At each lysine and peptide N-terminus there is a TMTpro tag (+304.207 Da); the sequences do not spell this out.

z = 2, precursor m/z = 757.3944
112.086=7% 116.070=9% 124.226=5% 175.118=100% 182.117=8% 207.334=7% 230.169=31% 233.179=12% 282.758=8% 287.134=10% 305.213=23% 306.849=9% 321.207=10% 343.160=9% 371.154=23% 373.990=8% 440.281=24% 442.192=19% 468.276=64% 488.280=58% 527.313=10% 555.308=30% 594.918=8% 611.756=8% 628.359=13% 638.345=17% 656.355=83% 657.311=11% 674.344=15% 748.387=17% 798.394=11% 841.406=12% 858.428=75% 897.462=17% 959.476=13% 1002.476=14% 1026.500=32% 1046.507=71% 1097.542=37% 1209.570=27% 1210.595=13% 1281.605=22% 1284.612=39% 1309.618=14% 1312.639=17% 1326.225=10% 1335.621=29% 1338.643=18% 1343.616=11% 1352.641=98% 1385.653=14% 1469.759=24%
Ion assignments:
175.118: y1
488.280: y4
674.344: y6
858.428: y8
959.476: y9
1046.507: y10
468.276: b1
555.308: b2
656.355: b3
897.462: b6
1026.500: b7
1097.542: b8
287.134: y2-NH3
657.311: y6-NH3
841.406: y8-NH3
638.345: b3-H2O
440.281: a1
527.313: a2
628.359: a3
748.387: prec-H2O++
343.160: int(TPSG)
371.154: int(PSGE)
442.192: int(PSGEA)
112.086: R-NH3 immonium
305.213: tag ion
Best candidate: YSTPSGEALER
Certainty: very high
Formula: C59[13C]7H105N15[15N]2O23; Precursor error: -0.2 ppm; Matched intensity: 62%; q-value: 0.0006; Organism: Mus musculus; Residues the ladder does not order: P4-S5, L9-E10

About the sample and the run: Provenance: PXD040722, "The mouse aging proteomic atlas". Organism of origin: Mus musculus. Sample conditions: strain: C57BL/6J; genotype: wild type; mixed in run: ages 6, 15, 24 and 30 months. Digestion enzyme: trypsin. The mass spectrometer was Orbitrap Fusion Lumos.